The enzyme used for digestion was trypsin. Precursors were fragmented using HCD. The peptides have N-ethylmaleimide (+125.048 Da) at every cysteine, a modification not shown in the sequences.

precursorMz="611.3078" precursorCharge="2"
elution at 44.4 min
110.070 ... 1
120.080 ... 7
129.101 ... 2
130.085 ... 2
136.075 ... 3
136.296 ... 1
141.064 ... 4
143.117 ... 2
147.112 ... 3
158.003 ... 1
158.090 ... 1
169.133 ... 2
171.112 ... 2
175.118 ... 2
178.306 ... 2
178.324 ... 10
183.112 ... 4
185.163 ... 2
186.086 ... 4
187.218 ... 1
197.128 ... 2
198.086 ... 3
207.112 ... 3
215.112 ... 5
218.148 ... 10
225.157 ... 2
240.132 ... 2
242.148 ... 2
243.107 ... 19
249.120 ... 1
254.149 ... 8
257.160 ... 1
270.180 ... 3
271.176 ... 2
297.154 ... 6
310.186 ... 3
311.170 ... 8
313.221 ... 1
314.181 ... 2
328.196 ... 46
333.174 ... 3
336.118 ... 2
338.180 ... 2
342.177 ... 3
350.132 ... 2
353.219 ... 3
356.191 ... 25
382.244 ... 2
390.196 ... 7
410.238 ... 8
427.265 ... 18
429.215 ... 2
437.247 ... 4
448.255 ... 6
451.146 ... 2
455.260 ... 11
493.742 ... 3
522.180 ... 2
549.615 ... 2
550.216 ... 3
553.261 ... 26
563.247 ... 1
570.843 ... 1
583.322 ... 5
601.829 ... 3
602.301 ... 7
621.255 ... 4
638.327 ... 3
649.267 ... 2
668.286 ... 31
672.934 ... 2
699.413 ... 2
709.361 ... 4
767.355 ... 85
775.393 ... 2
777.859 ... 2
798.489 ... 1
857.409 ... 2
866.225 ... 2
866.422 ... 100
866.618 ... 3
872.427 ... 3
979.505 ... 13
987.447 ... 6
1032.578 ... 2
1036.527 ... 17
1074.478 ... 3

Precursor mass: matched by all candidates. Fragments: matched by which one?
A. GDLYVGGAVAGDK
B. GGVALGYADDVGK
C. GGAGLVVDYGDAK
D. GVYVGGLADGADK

Choice C (GGAGLVVDYGDAK).

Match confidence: 99%
Peak identities: 147.112 y1 +K | 218.148 y2 +A | 333.174 y3 +D | 390.196 y4 +G | 553.261 y5 +Y | 668.286 y6 +D | 767.355 y7 +V | 866.422 y8 +V | 979.505 y9 +L | 1036.527 y10 +G | 186.086 b3 +GGA | 243.107 b4 +G | 356.191 b5 +L | 455.260 b6 +V | 129.101 y1-H2O | 130.085 y1-NH3 | 338.180 b5-H2O | 437.247 b6-H2O | 158.090 a3 | 215.112 a4 | 328.196 a5 | 427.265 a6 | 602.301 precursor-H2O++ | 143.117 internal GL-CO | 171.112 internal GL | 242.148 internal AGL | 270.180 internal GLV | 336.118 internal DYG | 451.146 internal DYGD | 136.075 immonium Y